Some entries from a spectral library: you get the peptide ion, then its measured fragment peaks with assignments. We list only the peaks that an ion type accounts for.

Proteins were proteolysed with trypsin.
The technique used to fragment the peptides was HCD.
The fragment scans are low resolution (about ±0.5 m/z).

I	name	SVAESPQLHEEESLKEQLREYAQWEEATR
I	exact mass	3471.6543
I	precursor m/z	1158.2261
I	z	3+
            Ion m/z  Relative intensity                 ion
===========================================================
              159.1                  20          W immonium
              175.1                  17                  y1
              187.1                  29                  b2
              258.1                  17                  b3
              347.1                  16                  y3
              387.2                  11                  b4
              456.1                  12              b5-H2O
              474.1                  11                  b5
              476.1                  12                  y4
              840.4                  12               y13^2
              888.1                  19               y21^3
              925.5                  11               y22^3
             1000.8                  69               y24^3
             1029.9                  75               y25^3
             1069.1                  13               y17^2
             1072.7                  24               y26^3
             1096.5                  32      b19^2 or y27^3
             1133.5                  16               y18^2
             1152.6                  35     precursor-H2O^3
             1198.1                  48               y19^2
             1262.6                  46               y20^2
             1331.6                 100               y21^2
             1388.1                  36               y22^2
             1451.7                  11               y23^2
             1500.7                  75               y24^2
             1544.2                  32               y25^2
             1608.7                  14               y26^2
             1644.2                  11               y27^2
Assignment confidence: very high